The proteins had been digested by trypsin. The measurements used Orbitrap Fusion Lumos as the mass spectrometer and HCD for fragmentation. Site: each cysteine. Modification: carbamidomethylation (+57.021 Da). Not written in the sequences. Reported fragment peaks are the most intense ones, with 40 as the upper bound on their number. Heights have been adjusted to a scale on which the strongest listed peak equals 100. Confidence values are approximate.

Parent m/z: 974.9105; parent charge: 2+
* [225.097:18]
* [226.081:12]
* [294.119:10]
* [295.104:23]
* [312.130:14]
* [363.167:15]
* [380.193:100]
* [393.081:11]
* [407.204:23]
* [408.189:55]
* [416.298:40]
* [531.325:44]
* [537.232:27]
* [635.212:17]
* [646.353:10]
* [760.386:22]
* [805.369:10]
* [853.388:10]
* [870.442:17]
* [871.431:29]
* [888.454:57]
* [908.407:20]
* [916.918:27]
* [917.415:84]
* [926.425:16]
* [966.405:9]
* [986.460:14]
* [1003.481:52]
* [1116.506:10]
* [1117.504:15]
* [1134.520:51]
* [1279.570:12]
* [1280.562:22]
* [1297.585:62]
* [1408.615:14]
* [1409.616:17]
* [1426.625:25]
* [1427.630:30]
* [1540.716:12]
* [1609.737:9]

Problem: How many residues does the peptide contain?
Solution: 15 residues long.

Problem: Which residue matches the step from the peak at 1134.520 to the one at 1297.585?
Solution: They sit 163.065 apart, and that matches tyrosine (Y) (residue mass 163.063).

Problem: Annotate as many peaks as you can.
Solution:
m/z 416.298: y3 +RLK
m/z 531.325: y4 +D
m/z 646.353: y5 +D
m/z 888.454: y7 +QN
m/z 1003.481: y8 +D
m/z 1134.520: y9 +M
m/z 1297.585: y10 +Y
m/z 1426.625: y11 +E
m/z 870.442: y7-H2O
m/z 871.431: y7-NH3
m/z 986.460: y8-NH3
m/z 1116.506: y9-H2O
m/z 1117.504: y9-NH3
m/z 1279.570: y10-H2O
m/z 1280.562: y10-NH3
m/z 1408.615: y11-H2O
m/z 225.097: b2-H2O
m/z 226.081: b2-NH3
m/z 312.130: b3-H3PO4
m/z 393.081: b3-NH3
m/z 635.212: b5-NH3
m/z 966.405: parent-NH3++
m/z 1409.616: y11-H2O iso1
m/z 1427.630: y11 iso1

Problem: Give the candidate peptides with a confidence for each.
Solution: QNS[+79.9663]LEYMDQNDDRLK 99%

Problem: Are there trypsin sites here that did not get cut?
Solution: Yes; the enzyme missed 1, after R13.